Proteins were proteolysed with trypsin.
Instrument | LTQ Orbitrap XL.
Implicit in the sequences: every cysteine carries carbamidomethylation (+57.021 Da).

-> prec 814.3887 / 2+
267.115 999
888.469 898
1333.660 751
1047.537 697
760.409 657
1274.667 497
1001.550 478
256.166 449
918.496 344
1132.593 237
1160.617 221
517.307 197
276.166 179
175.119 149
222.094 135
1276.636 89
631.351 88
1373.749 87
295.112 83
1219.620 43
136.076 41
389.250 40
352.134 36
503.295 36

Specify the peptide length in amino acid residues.
Residue count: 14.

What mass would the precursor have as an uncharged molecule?
1626.763 Da, which is the difference m/z − 1.00728 multiplied by 2.

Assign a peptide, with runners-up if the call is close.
{"MYGGSMIQGWQITR": "99%"}

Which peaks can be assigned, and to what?
136.08 [immonium Y] | 175.12 [y1] | 267.12 [a2] | 276.17 [y2] | 295.11 [b2] | 352.13 [b3] | 389.25 [y3] | 517.31 [y4] | 760.41 [y6] | 888.47 [y7] | 1001.55 [y8] | 1132.59 [y9] | 1219.62 [y10] | 1276.64 [y11] | 1333.66 [y12]
Probably mixed in: GVVVNIESTVQSIQR/2 at m/z 814.95, with 256.17 [b3] | 503.30 [y4] | 631.35 [y5] | 918.50 [y8] | 1047.54 [y9] | 1274.67 [y11]